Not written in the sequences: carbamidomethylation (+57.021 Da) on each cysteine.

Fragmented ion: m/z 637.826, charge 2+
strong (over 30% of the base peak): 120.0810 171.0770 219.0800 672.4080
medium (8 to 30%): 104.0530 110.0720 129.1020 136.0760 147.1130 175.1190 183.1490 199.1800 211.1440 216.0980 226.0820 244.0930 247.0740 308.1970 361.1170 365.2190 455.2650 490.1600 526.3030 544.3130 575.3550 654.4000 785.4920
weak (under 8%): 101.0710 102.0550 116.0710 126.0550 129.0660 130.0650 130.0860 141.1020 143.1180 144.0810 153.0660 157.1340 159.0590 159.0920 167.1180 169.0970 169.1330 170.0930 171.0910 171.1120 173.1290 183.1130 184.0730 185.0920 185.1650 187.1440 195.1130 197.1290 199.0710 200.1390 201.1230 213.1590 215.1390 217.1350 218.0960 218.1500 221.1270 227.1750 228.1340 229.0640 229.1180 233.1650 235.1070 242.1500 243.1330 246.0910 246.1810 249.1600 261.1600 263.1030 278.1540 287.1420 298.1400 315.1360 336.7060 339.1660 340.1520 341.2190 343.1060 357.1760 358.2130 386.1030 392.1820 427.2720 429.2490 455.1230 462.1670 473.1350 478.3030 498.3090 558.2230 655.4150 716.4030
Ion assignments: 147.1130: y1, 218.1500: y2, 365.2190: y3, 478.3030: y4, 575.3550: y5, 672.4080: y6, 336.7060: y6++, 785.4920: y7, 247.0740: b2, 361.1170: b3, 490.1600: b4, 129.1020: y1-H2O, 130.0860: y1-NH3, 200.1390: y2-H2O, 201.1230: y2-NH3, 229.0640: b2-H2O, 343.1060: b3-H2O, 473.1350: b4-NH3, 219.0800: a2, 462.1670: a4, 308.1970: int LPP, 339.1660: int NEL-H2O, 357.1760: int NEL, 358.2130: int PLF, 429.2490: int PLFA, 455.2650: int PPLF, 526.3030: int PPLFA, 102.0550: imm(E), 104.0530: imm(M), 120.0810: imm(F)
Candidates, best first:
1. DMNELPPLFAK	almost certain, 99%
Theoretical neutral mass: 1273.6377 Da
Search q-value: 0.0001
Protein match: RNA cytidine acetyltransferase (NAT10, V5ILM7)
Position in protein: 700-710
Order taken from the database: D1-M2

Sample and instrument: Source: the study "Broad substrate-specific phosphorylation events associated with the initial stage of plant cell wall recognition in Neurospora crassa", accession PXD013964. Sample origin: Neurospora crassa. Recorded for this sample: strain: FGSC 2489; genotype: wild type; medium: Vogel's salts, pre-grown on 2% sucrose; treatment: glucomannodextrins; dose: 2 mM; time: 2 minute. Peptides were generated by digestion with trypsin. Tandem mass spectra were obtained on Q Exactive.